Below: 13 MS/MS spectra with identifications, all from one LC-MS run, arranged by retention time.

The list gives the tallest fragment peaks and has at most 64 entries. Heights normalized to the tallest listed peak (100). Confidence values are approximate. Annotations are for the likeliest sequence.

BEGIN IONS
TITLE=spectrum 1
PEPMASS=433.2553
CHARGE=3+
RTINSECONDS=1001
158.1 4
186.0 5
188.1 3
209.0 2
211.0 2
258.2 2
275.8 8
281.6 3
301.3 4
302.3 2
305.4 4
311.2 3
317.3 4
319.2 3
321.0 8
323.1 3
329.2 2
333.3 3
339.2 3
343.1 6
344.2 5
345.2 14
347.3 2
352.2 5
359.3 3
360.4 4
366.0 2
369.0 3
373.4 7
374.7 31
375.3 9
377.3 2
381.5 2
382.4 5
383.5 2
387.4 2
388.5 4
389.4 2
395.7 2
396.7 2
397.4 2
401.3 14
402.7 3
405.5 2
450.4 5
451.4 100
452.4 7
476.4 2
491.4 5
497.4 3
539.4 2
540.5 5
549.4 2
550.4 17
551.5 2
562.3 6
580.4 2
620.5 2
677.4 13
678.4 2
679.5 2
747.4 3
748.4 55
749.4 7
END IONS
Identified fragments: 451.4 is y1; 550.4 is y2; 275.8 is y2^2+; 491.4 is b2; 562.3 is b3; 677.4 is b4; 339.2 is b4^2+; 748.4 is b5; 374.7 is b5^2+; 452.4 is y1 13C; 551.5 is y2 13C; 678.4 is b4 13C; 749.4 is b5 13C
Candidate: [iTRAQ8plex]-DAADAVK[iTRAQ8plex]
Conf.: strong, 95%
Source protein: Calcium/calmodulin-dependent protein kinase type IV (Camk4, P13234)

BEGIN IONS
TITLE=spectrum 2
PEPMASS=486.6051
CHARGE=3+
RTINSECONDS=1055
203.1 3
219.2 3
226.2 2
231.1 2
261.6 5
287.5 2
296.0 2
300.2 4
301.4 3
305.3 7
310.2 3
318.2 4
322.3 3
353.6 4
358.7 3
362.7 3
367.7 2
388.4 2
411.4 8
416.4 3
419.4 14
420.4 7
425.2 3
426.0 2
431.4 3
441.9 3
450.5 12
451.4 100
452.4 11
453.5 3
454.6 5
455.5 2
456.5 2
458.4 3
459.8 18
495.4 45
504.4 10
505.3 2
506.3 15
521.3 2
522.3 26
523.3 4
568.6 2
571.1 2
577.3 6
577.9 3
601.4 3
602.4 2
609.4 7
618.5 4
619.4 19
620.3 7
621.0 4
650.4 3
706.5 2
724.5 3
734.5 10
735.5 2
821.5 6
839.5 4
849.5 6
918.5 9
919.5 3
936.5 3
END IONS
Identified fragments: 451.4 is y1; 522.3 is y2; 609.4 is y3; 724.5 is y4; 839.5 is y5; 419.4 is b1; 506.3 is b2; 619.4 is b3; 734.5 is b4; 849.5 is b5; 425.2 is b5^2+; 936.5 is b6; 411.4 is y5-H2O^2+; 601.4 is b3-H2O; 918.5 is b6-H2O; 459.8 is b6-H2O^2+; 495.4 is b7-H2O^2+; 504.4 is b7^2+ or y2-H2O; 452.4 is y1 13C; 523.3 is y2 13C; 620.3 is b3 13C; 735.5 is b4 13C
Candidate: [iTRAQ8plex]-NSLDDSAK[iTRAQ8plex]
Conf.: very strong, 99%

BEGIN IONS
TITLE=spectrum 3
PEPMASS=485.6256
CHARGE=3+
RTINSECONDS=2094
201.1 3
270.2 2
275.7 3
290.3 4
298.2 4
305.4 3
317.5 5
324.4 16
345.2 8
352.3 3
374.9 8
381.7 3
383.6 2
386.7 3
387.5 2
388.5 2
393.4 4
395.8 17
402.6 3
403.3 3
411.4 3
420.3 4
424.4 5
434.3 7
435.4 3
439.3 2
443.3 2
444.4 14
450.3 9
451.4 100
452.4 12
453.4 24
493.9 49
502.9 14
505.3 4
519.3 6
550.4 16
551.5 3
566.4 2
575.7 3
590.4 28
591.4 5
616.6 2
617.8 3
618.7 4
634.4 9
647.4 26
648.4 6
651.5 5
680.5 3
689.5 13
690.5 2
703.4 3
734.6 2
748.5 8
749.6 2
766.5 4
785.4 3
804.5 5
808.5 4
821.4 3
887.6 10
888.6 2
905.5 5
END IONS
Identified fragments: 451.4 is y1; 550.4 is y2; 651.5 is y3; 766.5 is y4; 420.3 is b1; 519.3 is b2; 590.4 is b3; 689.5 is b4; 345.2 is b4^2+; 804.5 is b5; 905.5 is b6; 453.4 is b6^2+; 502.9 is b7^2+; 434.3 is y1-NH3; 634.4 is y3-NH3; 887.6 is b6-H2O; 444.4 is b6-H2O^2+; 493.9 is b7-H2O^2+; 435.4 is y1-NH3 13C; 452.4 is y1 13C; 551.5 is y2 13C; 591.4 is b3 13C; 690.5 is b4 13C; 888.6 is b6-H2O 13C
Candidate: [iTRAQ8plex]-DVAVDTVK[iTRAQ8plex]
Conf.: very strong, 99%
Source protein: Synaptojanin-1 (Synj1, Q62910)

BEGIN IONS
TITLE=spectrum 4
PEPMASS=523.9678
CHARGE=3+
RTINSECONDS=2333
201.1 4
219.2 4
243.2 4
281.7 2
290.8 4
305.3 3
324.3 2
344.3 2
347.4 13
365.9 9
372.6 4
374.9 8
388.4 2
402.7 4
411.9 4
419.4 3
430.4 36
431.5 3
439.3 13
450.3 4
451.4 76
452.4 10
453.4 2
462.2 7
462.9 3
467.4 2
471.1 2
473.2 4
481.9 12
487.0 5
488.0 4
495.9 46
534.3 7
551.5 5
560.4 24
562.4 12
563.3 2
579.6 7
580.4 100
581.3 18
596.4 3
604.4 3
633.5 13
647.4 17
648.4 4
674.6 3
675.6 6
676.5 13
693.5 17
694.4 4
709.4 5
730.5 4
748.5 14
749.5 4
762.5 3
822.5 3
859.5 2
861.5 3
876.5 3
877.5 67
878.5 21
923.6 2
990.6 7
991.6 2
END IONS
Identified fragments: 451.4 is y1; 580.4 is y2; 290.8 is y2^2+; 693.5 is y3; 347.4 is y3^2+; 822.5 is y4; 411.9 is y4^2+; 923.6 is y5; 419.4 is b1; 534.3 is b2; 647.4 is b3; 748.5 is b4; 374.9 is b4^2+; 877.5 is b5; 439.3 is b5^2+; 990.6 is b6; 495.9 is b6^2+; 560.4 is b7^2+; 562.4 is y2-H2O; 676.5 is y3-NH3; 730.5 is b4-H2O; 365.9 is b4-H2O^2+; 859.5 is b5-H2O; 430.4 is b5-H2O^2+; 452.4 is y1 13C; 563.3 is y2-H2O 13C; 581.3 is y2 13C; 648.4 is b3 13C; 694.4 is y3 13C; 749.5 is b4 13C; 878.5 is b5 13C; 991.6 is b6 13C
Candidate: [iTRAQ8plex]-NDLTEIEK[iTRAQ8plex]
Conf.: very strong, 99%
Source protein: Proteasome activator complex subunit 4 (Psme4, A0A0G2KAX0)

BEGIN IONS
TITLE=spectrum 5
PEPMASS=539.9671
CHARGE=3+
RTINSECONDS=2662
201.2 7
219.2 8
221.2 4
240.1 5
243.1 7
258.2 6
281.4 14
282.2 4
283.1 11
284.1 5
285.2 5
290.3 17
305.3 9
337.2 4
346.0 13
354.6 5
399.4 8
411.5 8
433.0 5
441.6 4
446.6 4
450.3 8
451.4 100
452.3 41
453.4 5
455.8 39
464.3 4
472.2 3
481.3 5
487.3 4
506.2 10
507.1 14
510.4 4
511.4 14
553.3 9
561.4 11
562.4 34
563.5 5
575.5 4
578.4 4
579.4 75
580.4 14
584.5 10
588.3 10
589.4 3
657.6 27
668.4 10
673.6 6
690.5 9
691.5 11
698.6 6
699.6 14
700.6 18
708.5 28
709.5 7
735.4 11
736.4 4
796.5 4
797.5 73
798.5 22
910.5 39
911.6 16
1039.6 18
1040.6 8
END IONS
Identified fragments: 451.4 is y1; 579.4 is y2; 290.3 is y2^2+; 708.5 is y3; 411.5 is y4^2+; 553.3 is b2; 668.4 is b3; 797.5 is b4; 399.4 is b4^2+; 910.5 is b5; 455.8 is b5^2+; 1039.6 is b6; 561.4 is y2-H2O; 562.4 is y2-NH3; 690.5 is y3-H2O; 691.5 is y3-NH3; 511.4 is b6-H2O^2+; 563.5 is y2-NH3 13C; 580.4 is y2 13C; 709.5 is y3 13C; 798.5 is b4 13C; 911.6 is b5 13C; 1040.6 is b6 13C
Candidate: [iTRAQ8plex]-FTDELEQK[iTRAQ8plex]
Conf.: very strong, 99%
Source protein: tRNA selenocysteine 1-associated protein 1 (Trnau1ap, Q9QZI7)

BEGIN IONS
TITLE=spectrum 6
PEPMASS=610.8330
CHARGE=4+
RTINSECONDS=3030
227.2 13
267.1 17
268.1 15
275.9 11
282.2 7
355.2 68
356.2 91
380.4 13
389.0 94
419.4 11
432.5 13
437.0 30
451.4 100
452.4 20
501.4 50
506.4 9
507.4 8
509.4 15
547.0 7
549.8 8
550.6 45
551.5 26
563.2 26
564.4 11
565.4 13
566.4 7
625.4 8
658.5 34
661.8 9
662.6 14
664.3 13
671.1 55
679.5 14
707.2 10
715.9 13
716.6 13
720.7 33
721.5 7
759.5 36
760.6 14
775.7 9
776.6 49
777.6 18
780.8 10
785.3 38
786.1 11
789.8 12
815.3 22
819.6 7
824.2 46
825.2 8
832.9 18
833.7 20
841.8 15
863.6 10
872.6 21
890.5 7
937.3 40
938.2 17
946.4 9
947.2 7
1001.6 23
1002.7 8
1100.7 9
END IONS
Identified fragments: 451.4 is y1; 550.6 is y2; 275.9 is y2^2+; 679.5 is y3; 776.6 is y4; 389.0 is y4^2+; 863.6 is y5; 432.5 is y5^2+; 671.1 is y9^2+; 720.7 is y10^2+; 785.3 is y11^2+; 841.8 is y12^2+; 419.4 is b1; 506.4 is b2; 282.2 is b3^2+; 759.5 is b5; 872.6 is b6; 437.0 is b6^2+; 1001.6 is b7; 1100.7 is b8; 658.5 is b10^2+; 715.9 is b11^2+; 789.8 is b12^2+; 946.4 is b15^2+; 824.2 is b13-H2O^2+; 937.3 is b15-H2O^2+; 452.4 is y1 13C; 760.6 is b5 13C; 777.6 is y4 13C; 1002.7 is b7 13C
Candidate: [iTRAQ8plex]-NSGPVLEVNTDFSPEVK[iTRAQ8plex]
Conf.: very strong, 99%
Source protein: Serine/arginine repetitive matrix 2 (Srrm2, A0A8I6A2Y2)

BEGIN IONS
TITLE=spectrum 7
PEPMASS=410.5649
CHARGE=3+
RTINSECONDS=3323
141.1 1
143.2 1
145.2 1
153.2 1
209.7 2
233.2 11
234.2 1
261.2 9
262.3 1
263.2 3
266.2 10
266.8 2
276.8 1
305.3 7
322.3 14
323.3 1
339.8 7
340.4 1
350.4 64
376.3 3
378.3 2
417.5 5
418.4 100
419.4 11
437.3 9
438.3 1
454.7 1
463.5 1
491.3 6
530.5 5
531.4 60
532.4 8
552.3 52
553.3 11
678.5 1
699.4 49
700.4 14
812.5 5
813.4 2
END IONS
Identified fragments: 322.3 is y2; 437.3 is y3; 552.3 is y4; 699.4 is y5; 350.4 is y5^2+; 812.5 is y6; 418.4 is b1; 209.7 is b1^2+; 531.4 is b2; 266.2 is b2^2+; 678.5 is b3; 339.8 is b3^2+; 305.3 is y2-NH3; 419.4 is b1 13C; 438.3 is y3 13C; 532.4 is b2 13C; 553.3 is y4 13C; 700.4 is y5 13C; 813.4 is y6 13C
Candidate: [iTRAQ8plex]-IIFDDFR
Conf.: very strong, 99%
Source protein: Dolichyl-diphosphooligosaccharide--protein glycosyltransferase subunit STT3A (Stt3a, A0A8I6AND0)

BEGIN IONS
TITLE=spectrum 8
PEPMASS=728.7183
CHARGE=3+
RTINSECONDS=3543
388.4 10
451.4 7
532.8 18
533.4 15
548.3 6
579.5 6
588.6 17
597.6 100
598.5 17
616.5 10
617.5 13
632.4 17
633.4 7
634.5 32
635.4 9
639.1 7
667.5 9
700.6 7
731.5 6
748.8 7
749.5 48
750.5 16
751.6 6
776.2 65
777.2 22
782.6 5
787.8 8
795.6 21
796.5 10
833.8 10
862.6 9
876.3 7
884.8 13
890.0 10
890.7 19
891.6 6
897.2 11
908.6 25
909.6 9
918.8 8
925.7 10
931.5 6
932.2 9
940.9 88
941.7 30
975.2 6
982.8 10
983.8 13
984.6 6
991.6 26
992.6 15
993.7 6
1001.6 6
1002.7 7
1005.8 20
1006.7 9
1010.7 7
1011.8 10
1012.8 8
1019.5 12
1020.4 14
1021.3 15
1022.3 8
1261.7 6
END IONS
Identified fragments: 632.4 is y5; 795.6 is y6; 908.6 is y7; 532.8 is y8^2+; 597.6 is y9^2+; 776.2 is y12^2+; 833.8 is y13^2+; 890.0 is y14^2+; 634.5 is b3; 749.5 is b4; 862.6 is b5; 991.6 is b6; 639.1 is b8^2+; 884.8 is b12^2+; 940.9 is b13^2+; 1005.8 is b14^2+; 588.6 is y9-H2O^2+; 616.5 is b3-H2O; 731.5 is b4-H2O; 932.2 is b13-H2O^2+; 633.4 is y5 13C; 635.4 is b3 13C; 750.5 is b4 13C; 796.5 is y6 13C; 909.6 is y7 13C; 992.6 is b6 13C
Candidate: [iTRAQ8plex]-TIDDLEERLYSQLER
Conf.: very strong, 99%
Source protein: Isoform 3 of Tropomyosin alpha-3 chain (Tpm3, Q63610-3)

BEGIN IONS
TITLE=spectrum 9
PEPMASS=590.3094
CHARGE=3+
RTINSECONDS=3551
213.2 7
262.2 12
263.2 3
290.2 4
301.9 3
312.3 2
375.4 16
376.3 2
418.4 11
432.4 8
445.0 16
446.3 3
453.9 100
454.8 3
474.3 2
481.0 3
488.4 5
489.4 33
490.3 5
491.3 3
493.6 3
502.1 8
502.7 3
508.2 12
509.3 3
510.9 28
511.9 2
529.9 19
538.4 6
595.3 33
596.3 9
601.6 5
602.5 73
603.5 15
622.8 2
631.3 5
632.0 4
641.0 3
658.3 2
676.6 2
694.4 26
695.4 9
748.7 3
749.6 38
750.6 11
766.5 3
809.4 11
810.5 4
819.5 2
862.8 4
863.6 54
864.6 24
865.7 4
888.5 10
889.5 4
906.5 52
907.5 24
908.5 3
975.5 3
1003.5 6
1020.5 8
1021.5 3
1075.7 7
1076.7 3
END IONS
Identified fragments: 749.6 is y5; 375.4 is y5^2+; 862.8 is y6; 1075.7 is y9; 694.4 is b5; 453.9 is b8^2+; 1020.5 is b9; 510.9 is b9^2+; 595.3 is y3 or y10^2+; 695.4 is b5 13C; 750.6 is y5 13C; 1021.5 is b9 13C; 1076.7 is y9 13C
Candidate: [Acetyl]-M[Oxidation]EFDLAAALGPGSK[iTRAQ8plex]
Conf.: strong, 90%
Source protein: RCG54286, isoform CRA_a (C1h19orf33, A6J9Q2)

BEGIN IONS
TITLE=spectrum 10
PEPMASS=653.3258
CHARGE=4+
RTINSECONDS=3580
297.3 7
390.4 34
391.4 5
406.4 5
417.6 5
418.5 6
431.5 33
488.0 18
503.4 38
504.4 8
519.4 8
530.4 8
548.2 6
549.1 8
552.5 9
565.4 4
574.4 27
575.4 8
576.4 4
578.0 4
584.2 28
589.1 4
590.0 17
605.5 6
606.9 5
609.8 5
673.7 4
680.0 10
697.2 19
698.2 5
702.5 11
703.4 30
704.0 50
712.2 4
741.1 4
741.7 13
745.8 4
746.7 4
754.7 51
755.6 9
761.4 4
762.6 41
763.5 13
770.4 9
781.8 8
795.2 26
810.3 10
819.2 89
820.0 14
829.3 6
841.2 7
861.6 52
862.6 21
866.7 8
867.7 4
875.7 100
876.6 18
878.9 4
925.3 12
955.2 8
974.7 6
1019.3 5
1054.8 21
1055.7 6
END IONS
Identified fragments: 390.4 is y3; 503.4 is y4; 574.4 is y5; 702.5 is y6; 590.0 is y9^2+; 697.2 is y11^2+; 754.7 is y12^2+; 819.2 is y13^2+; 875.7 is y14^2+; 584.2 is y14^3+; 925.3 is y15^2+; 406.4 is b1; 519.4 is b2; 762.6 is b4; 861.6 is b5; 974.7 is b6; 488.0 is b6^2+; 552.5 is b7^2+; 795.2 is b11^2+; 955.2 is b13^2+; 1019.3 is b14^2+; 1054.8 is b15^2+; 391.4 is y3 13C; 504.4 is y4 13C; 575.4 is y5 13C; 763.5 is b4 13C
Candidate: [iTRAQ8plex]-TLDQVLEDVDRC[Carbamidomethyl]C[Carbamidomethyl]QALSQR
Conf.: very strong, 99%
Source protein: Metaxin 2 (Mtx2, A0A8I5ZX94)

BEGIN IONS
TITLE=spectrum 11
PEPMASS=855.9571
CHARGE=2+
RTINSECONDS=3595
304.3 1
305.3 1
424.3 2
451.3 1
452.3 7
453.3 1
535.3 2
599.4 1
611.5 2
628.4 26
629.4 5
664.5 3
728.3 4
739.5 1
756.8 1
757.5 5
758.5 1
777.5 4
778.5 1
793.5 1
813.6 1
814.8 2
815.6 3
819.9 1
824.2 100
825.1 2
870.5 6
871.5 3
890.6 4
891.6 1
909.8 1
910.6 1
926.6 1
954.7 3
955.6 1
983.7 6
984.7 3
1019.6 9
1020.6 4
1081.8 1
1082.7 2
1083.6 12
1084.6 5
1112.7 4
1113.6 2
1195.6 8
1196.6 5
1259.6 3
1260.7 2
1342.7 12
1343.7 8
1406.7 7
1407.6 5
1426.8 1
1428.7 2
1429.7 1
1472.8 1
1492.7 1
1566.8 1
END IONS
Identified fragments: 628.4 is y5; 757.5 is y6; 870.5 is y7; 983.7 is y8; 1112.7 is y9; 1259.6 is y10; 452.3 is b1; 599.4 is b2; 728.3 is b3; 954.7 is b5; 1083.6 is b6; 424.3 is a1; 453.3 is b1 13C; 629.4 is y5 13C; 758.5 is y6 13C; 871.5 is y7 13C; 955.6 is b5 13C; 984.7 is y8 13C; 1084.6 is b6 13C; 1113.6 is y9 13C; 1260.7 is y10 13C
Candidate: [iTRAQ8plex]-FM[Oxidation]ELLEPLNER
Conf.: very strong, 99%
Source protein: Spectrin beta chain (Sptbn1, A6JQC5)

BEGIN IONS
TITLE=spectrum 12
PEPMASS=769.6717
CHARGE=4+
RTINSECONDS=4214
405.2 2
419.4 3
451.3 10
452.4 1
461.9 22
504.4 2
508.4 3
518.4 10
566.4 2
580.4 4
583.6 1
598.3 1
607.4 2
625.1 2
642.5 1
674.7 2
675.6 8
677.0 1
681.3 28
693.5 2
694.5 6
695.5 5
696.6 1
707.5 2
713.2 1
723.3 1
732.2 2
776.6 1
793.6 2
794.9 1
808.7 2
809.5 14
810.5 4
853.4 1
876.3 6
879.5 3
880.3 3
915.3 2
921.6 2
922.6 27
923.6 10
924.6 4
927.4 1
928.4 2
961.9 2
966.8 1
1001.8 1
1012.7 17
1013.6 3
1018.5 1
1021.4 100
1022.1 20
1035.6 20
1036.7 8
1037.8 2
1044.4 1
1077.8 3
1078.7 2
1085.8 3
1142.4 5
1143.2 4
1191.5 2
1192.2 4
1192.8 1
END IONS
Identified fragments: 451.3 is y1; 580.4 is y2; 694.5 is y3; 879.5 is y12^2+; 915.3 is y13^2+; 1021.4 is y15^2+; 681.3 is y15^3+; 1077.8 is y16^2+; 419.4 is b1; 566.4 is b2; 695.5 is b3; 809.5 is b4; 922.6 is b5; 461.9 is b5^2+; 1035.6 is b6; 1085.8 is b16^2+; 1142.4 is b17^2+; 518.4 is b6^2+ or y6-H2O^2+; 452.4 is y1 13C; 696.6 is b3 13C; 810.5 is b4 13C; 923.6 is b5 13C
Candidate: [iTRAQ8plex]-NFENLIPDAPELIHDFLVNEK[iTRAQ8plex]
Conf.: very strong, 99%
Source protein: Coatomer subunit beta (Copb1, P23514)

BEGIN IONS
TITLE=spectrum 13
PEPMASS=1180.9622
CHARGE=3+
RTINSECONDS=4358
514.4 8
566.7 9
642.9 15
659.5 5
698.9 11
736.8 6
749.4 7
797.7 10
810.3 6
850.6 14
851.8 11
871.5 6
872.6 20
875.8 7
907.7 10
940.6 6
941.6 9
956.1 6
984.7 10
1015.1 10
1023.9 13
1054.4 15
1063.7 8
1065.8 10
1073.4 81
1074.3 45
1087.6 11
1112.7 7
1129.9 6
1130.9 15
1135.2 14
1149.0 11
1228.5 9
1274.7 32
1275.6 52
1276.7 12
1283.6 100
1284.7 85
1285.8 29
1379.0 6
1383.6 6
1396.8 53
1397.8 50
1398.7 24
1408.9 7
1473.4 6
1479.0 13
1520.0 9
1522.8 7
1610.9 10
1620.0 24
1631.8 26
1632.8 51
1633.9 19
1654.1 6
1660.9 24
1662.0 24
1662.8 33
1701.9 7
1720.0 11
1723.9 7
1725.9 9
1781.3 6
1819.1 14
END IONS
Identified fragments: 940.6 is y5; 1087.6 is y6; 1283.6 is y8; 1396.8 is y9; 698.9 is y9^2+; 1723.9 is y12; 850.6 is b5; 907.7 is b6; 1054.4 is b7; 1274.7 is b9; 1631.8 is b12; 1023.9 is b16^2+; 1073.4 is b17^2+; 1129.9 is b18^2+; 1479.0 is y24-H2O^2+ or y10-NH3; 1284.7 is y8 13C; 1397.8 is y9 13C
Candidate: [iTRAQ8plex]-FDGILGM[Oxidation]GYPFISVNNVLPVFDNLM[Oxidation]K[iTRAQ8plex]
Conf.: strong, 90%
Source protein: Cathepsin D (Ctsd, A6HY44)

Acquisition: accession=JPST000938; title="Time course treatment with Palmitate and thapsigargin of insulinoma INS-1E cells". The sample analysed here came from Rattus rattus. Sample conditions: material: INS-1E insulinoma cells; strain: INS-1E. enzyme=trypsin. The instrument was LTQ Orbitrap Velos, and the fragmentation method was CID. Low-resolution MS/MS; allow 0.5 m/z on fragment masses.